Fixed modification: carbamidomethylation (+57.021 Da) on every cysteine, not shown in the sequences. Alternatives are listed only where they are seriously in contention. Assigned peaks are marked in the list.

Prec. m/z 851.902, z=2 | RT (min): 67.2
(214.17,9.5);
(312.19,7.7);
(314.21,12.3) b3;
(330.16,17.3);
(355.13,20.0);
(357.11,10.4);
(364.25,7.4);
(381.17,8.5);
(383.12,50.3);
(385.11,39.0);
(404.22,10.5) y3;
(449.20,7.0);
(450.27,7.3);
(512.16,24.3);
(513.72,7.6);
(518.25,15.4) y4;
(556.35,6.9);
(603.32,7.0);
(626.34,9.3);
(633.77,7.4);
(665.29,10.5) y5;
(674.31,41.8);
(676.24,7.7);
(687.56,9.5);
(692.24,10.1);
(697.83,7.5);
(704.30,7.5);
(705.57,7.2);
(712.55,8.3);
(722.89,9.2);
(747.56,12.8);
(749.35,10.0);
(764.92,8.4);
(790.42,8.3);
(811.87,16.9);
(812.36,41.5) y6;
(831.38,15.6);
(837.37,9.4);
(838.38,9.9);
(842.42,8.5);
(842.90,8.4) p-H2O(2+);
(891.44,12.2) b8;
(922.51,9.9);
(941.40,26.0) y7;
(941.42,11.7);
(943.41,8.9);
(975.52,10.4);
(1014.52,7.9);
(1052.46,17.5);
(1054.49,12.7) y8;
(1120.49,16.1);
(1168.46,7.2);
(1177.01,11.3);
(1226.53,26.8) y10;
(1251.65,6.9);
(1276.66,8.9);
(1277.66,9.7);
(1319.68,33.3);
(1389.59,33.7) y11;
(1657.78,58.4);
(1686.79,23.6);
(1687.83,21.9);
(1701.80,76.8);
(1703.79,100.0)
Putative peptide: LSIYGDLEFM(ox)NEQK - very strong
PTMs: oxidation on M10 | Calculated mass: 1701.7920 Da | Share of listed intensity explained: 19% | Backbone bonds with an ion: 8 of 13 | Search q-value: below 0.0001 | Measured neutral mass: 1701.789 Da | Order not shown by the fragments: L1-I3, G5-D6, E12-K14

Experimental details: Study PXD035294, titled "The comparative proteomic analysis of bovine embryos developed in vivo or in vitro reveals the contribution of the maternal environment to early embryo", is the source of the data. Species of origin: Bos taurus. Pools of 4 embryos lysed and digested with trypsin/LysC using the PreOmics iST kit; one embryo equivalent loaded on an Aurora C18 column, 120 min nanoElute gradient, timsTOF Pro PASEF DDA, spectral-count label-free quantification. Sample conditions: material: pool of 4 embryos; time: 8-12 cell stage. Digestion protease: trypsin. Run on timsTOF.